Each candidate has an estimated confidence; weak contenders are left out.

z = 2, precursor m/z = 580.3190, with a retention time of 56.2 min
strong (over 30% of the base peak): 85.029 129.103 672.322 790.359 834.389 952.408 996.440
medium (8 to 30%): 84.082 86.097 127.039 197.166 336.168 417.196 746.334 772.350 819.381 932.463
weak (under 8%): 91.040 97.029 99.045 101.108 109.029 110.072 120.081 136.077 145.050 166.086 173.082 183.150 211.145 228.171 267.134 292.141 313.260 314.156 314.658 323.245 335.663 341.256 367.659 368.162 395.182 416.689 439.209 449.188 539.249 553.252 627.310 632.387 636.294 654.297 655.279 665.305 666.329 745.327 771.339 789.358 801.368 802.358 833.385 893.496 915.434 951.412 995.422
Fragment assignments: 166.086 y1, 267.134 y2, 665.305 y5, 819.381 y7, 932.463 y8, 228.171 b2, 341.256 b3, 632.387 b6, 893.496 b8, 801.368 y7-18, 802.358 y7-17, 915.434 y8-17, 211.145 b2-17, 323.245 b3-18, 101.108 a1, 313.260 a3, 84.082 imm K-17, 86.097 imm L/I, 110.072 imm H, 120.081 imm F
Top hit: KVLPGHFNTF (90%)
Modifications: none; Elemental formula: C56H82N14O13; Precursor mass error: +4.2 ppm; Explained intensity: 19%; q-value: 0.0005; From protein: Acyl-coenzyme A thioesterase MBLAC2 (MBLAC2, Q68D91); Precursor neutral mass: 1158.623 Da; Stretches of unproven order: K1-V2, P4-G5, F7-N8

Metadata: The specimen is from Homo sapiens. Experimental condition: extract: MHC class I immunoprecipitated peptides. These are peptides measured without any protease digest. Source instrument: orbitrap.